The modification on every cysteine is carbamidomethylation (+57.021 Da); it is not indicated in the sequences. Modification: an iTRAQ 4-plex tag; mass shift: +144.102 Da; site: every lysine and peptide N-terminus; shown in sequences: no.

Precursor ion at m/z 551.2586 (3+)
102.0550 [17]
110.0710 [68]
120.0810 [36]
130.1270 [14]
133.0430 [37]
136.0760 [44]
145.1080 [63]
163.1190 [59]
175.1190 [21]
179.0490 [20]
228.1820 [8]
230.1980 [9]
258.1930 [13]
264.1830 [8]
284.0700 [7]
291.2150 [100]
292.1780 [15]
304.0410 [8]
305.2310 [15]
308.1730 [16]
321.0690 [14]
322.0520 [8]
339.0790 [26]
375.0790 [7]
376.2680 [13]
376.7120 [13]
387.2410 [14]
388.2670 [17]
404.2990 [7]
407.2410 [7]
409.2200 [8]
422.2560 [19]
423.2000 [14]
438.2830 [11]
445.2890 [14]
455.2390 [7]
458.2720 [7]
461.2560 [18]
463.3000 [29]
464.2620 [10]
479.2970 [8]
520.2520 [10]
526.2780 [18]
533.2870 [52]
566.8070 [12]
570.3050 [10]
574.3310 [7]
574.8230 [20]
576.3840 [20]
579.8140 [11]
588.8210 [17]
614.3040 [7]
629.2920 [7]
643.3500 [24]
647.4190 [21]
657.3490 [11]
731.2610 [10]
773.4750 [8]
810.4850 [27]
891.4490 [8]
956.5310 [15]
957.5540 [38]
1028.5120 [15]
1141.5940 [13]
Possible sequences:
1) ISFCIRPGTHCC, tentative, 55%
Matched peaks:
102.0550 [17] = unknown
110.0710 [68] = Imm-H
120.0810 [36] = Imm-F
130.1270 [14] = unknown
133.0430 [37] = Imm-C(cam)
136.0760 [44] = unknown
145.1080 [63] = cleaved tag
163.1190 [59] = unknown
175.1190 [21] = unknown
179.0490 [20] = y1
228.1820 [8] = unknown
230.1980 [9] = a1
258.1930 [13] = b1
264.1830 [8] = unknown
284.0700 [7] = unknown
291.2150 [100] = unknown
292.1780 [15] = unknown
304.0410 [8] = unknown
305.2310 [15] = unknown
308.1730 [16] = unknown
321.0690 [14] = y2-H2O
322.0520 [8] = unknown
339.0790 [26] = y2
375.0790 [7] = unknown
376.2680 [13] = unknown
376.7120 [13] = unknown
387.2410 [14] = unknown
388.2670 [17] = unknown
404.2990 [7] = unknown
407.2410 [7] = unknown
409.2200 [8] = unknown
422.2560 [19] = unknown
423.2000 [14] = unknown
438.2830 [11] = unknown
445.2890 [14] = unknown
455.2390 [7] = unknown
458.2720 [7] = unknown
461.2560 [18] = b6^2
463.3000 [29] = unknown
464.2620 [10] = unknown
479.2970 [8] = unknown
520.2520 [10] = unknown
526.2780 [18] = unknown
533.2870 [52] = unknown
566.8070 [12] = unknown
570.3050 [10] = unknown
574.3310 [7] = unknown
574.8230 [20] = unknown
576.3840 [20] = unknown
579.8140 [11] = b9-H2O^2
588.8210 [17] = b9^2
614.3040 [7] = unknown
629.2920 [7] = unknown
643.3500 [24] = unknown
647.4190 [21] = unknown
657.3490 [11] = b10^2
731.2610 [10] = y6
773.4750 [8] = unknown
810.4850 [27] = unknown
891.4490 [8] = unknown
956.5310 [15] = unknown
957.5540 [38] = unknown
1028.5120 [15] = unknown
1141.5940 [13] = unknown

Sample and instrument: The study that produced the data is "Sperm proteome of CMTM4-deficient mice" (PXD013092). Source organism: Mus musculus. The proteins had been digested by trypsin. The experiment used Q Exactive as its mass spectrometer.